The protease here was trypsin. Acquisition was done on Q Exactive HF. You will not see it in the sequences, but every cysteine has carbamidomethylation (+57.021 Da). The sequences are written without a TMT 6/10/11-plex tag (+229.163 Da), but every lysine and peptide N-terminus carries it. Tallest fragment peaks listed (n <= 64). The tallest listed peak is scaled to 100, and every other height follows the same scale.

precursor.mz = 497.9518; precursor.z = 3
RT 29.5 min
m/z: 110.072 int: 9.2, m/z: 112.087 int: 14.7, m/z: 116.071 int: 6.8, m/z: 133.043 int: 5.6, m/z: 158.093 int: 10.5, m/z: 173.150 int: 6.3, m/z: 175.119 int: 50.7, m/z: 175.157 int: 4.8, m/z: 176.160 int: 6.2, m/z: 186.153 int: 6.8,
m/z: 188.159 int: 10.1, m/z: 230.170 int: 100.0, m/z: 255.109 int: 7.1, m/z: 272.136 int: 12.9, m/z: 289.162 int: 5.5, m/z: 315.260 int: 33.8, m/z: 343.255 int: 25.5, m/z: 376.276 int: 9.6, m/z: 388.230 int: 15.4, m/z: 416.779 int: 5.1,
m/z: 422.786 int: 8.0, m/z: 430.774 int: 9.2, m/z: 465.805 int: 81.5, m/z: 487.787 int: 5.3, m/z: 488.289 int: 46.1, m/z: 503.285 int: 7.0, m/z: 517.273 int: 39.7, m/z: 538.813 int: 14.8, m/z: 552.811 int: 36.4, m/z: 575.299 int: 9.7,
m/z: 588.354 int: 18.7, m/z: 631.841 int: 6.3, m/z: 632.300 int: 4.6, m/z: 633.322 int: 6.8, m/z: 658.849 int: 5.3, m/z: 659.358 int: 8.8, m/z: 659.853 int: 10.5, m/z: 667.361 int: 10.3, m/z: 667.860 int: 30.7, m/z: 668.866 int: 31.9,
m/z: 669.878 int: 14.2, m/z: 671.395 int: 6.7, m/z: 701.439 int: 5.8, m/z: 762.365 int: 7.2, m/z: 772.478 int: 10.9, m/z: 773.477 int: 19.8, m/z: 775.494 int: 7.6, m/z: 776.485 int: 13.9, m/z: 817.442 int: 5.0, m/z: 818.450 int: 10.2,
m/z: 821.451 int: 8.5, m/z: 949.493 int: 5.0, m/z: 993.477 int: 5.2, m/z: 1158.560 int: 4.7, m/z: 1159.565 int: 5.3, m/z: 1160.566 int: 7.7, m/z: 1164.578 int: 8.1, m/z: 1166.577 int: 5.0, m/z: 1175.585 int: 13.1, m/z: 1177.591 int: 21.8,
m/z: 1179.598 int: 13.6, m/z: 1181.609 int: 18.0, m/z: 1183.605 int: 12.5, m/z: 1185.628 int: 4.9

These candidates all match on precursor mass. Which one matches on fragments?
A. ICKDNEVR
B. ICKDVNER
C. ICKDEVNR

(C)

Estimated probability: 99%
Fragment ions: immonium R-NH3 = 112.087, immonium C(cam) = 133.043, y1-NH3 = 158.093, y1 = 175.119, intact tag = 230.170, y2-NH3 = 272.136, y2 = 289.162, a1 = 315.260, b1 = 343.255, y3 = 388.230, b3²⁺ = 430.774, b4²⁺ = 488.289, b2 = 503.285, y4 = 517.273, b5²⁺ = 552.811, y7²⁺ = 575.299, y5 = 632.300, internal CKD = 633.322, internal CKDE = 762.365